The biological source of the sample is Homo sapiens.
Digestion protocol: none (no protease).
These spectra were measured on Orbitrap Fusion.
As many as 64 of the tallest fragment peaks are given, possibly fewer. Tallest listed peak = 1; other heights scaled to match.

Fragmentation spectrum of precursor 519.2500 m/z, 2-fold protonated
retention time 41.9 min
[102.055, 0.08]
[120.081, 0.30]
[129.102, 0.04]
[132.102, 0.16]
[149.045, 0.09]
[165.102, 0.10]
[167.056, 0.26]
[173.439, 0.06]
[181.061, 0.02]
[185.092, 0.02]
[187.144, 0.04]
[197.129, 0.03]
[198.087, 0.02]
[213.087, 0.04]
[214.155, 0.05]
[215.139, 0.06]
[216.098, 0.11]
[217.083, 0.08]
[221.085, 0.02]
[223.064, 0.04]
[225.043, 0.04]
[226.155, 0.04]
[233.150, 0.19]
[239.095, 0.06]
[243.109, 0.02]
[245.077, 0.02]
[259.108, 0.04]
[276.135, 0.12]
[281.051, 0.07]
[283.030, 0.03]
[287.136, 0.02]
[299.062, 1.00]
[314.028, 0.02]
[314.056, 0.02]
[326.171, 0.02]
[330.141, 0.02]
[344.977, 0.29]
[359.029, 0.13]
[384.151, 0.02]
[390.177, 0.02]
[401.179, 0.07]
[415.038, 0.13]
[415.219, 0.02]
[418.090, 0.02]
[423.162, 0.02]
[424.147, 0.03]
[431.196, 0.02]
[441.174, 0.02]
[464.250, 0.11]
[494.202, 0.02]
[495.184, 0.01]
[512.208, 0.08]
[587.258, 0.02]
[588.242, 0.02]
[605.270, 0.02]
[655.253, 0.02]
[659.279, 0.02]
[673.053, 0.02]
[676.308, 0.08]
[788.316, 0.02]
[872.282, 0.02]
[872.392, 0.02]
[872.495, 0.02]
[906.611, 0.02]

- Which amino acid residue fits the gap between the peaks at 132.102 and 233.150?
  Measured gap 101.048 versus residue mass 101.048: a match to threonine (T).

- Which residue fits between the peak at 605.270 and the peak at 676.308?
  A gap of 71.038 fits alanine (A), residue mass 71.037.

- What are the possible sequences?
  FQNTNAETL
Reliability: confident

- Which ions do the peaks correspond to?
  y1 at 132.102 | y2 at 233.150 | b2 at 276.135 | b3 at 390.177 | b5 at 605.270 | b6 at 676.308 | y2-H2O at 215.139 | y4-H2O at 415.219 | b2-NH3 at 259.108 | b5-H2O at 587.258 | b5-NH3 at 588.242 | b6-NH3 at 659.279 | b7-NH3 at 788.316 | internal-TNA at 287.136 | internal-NTN at 330.141 | internal-NTNA at 401.179 | E immonium at 102.055 | F immonium at 120.081

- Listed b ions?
  b2, b3, b5 and b6.

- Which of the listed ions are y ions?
  y1 and y2.

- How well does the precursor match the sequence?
  Calculated m/z 519.2485 implies an error of +2.8 ppm.